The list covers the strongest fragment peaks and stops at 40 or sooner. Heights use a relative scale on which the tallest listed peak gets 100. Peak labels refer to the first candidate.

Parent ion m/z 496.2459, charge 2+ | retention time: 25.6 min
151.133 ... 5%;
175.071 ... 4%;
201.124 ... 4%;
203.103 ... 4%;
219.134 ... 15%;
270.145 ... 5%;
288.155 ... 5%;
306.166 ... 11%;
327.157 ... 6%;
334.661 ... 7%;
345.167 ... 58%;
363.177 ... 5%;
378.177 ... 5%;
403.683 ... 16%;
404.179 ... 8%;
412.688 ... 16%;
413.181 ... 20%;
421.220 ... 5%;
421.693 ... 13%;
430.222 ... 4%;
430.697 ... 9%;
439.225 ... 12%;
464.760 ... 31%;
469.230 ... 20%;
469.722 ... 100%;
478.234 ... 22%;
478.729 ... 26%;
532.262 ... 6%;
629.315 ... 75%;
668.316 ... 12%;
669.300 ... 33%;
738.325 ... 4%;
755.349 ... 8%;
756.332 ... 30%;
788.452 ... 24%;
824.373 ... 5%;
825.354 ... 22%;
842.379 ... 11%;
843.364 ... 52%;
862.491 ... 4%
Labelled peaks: [(175.071, "internal SS"), (201.124, "y2-H2O"), (219.134, "y2"), (288.155, "y3-H2O"), (306.166, "y3"), (334.661, "b6-H2O++"), (345.167, "b3-H2O"), (363.177, "b3"), (378.177, "b7-H2O++"), (421.693, "b8-H2O++"), (430.697, "b8++"), (532.262, "y5"), (629.315, "y6"), (668.316, "b6-H2O"), (669.300, "b6-NH3"), (755.349, "b7-H2O"), (756.332, "b7-NH3"), (842.379, "b8-H2O"), (843.364, "b8-NH3")]
Likeliest peptide: QPHPPESSL
Confidence in the match: firm
Chemical formula: C43H66N12O15 | Theoretical neutral mass: 990.4771 Da | Error: +0.2 ppm | Matched intensity: 50% | Cleavages seen: 5 of 8 | Protein match: Transcriptional regulator ERG (ERG, P11308) | Precursor neutral mass: 990.477 Da

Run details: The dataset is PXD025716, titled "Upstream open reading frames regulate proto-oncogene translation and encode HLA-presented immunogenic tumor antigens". Taxon: Homo sapiens. Sample details: material: CD34-enriched hematopoietic progenitor cells from mobilized blood; clinical group: benign (no hematological malignancy); extract: HLA class I peptides (W6/32 immunoaffinity); method: nano-LC-MS/MS, Orbitrap Fusion Lumos, CID, positive. Sample preparation did not include digestion with a protease. Fragmentation type: CID.